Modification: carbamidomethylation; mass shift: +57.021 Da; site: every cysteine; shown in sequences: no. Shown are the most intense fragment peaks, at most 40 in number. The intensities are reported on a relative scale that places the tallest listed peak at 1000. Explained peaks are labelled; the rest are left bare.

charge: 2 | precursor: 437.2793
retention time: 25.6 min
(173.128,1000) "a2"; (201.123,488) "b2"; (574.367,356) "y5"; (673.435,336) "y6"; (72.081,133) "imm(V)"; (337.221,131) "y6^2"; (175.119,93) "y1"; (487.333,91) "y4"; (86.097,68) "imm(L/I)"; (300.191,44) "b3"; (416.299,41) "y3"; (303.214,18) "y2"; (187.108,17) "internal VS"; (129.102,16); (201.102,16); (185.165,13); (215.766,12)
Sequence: SIVSALKR - secure, 99%
Formula: C38H72N12O11
Calculated monoisotopic mass: 872.5444 Da
Precursor mass error: -0.3 ppm
Explained intensity: 98%
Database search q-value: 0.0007
Protein match: Complement C5 (C5, P01031)
Protein's organism: Homo sapiens
Observed mass: 872.544 Da

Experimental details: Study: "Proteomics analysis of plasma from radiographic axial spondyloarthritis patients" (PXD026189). Sample source (organism): Homo sapiens. Plasma proteomics of biologic-naive axial spondyloarthritis patients before and during treatment with the TNF inhibitor adalimumab, sampled at baseline, day 3-5, week 2 and week 14. Patients were classified as responders or non-responders by ASAS20 at week 14 to find markers of treatment effect and response. Experimental condition: material: depleted plasma; time: baseline; treatment: none (pre-treatment); clinical group: axial spondyloarthritis, non-responder. Cleavage enzyme: trypsin. Spectra from Q Exactive HF.